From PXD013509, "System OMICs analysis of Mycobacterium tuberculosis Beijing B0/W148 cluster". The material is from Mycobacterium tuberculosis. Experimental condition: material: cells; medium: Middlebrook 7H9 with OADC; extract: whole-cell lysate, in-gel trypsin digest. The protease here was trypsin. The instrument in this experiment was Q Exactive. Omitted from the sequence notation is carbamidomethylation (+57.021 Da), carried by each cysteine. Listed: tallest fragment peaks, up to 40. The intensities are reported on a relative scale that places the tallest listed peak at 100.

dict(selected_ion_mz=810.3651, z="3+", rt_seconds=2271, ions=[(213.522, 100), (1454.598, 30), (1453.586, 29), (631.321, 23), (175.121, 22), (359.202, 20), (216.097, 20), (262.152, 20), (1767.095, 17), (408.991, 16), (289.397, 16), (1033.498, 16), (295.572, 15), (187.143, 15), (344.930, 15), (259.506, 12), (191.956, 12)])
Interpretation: SQLGAIHASSEDAEAESDASNPSR
Confidence: 0.60
Peak labels: 175.121 = y1 | 216.097 = b2 | 262.152 = y2 | 359.202 = y3 | 631.321 = y6